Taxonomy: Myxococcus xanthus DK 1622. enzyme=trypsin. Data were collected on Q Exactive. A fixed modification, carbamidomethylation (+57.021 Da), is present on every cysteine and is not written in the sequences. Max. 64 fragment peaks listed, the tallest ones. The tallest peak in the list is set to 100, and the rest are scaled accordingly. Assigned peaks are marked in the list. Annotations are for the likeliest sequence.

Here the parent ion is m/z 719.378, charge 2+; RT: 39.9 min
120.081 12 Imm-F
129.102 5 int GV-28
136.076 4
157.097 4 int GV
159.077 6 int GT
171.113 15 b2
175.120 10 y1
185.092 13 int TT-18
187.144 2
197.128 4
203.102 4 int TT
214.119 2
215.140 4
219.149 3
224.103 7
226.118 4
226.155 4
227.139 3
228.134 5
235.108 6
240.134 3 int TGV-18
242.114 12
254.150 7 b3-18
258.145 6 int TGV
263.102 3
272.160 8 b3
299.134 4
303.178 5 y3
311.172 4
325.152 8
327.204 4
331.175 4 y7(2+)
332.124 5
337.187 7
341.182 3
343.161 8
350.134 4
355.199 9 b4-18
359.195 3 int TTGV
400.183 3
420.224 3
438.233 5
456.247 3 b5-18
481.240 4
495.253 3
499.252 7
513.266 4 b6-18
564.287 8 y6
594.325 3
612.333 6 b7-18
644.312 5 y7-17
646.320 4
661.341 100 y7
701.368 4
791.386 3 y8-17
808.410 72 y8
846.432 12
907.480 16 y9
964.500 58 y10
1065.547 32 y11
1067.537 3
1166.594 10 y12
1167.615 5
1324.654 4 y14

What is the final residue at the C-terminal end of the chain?
R, arginine.

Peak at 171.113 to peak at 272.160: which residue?
Difference 101.047, in line with threonine (T) (residue mass 101.048).

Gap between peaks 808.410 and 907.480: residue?
Observed 99.070, residue mass 99.068, matched to valine (V).

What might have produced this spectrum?
IGTTTGVFPGGFAGR (very high, 99%)

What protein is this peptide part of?
2',3'-cyclic-nucleotide 2'-phosphodiesterase (MXAN_6266, Q1CYX8), residues 363 to 377.

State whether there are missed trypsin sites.
None.

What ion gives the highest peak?
The signal at m/z 661.341 corresponds to y7, namely the last 7 residues (PGGFAGR), charge 1+.

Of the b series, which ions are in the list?
b2 and b3.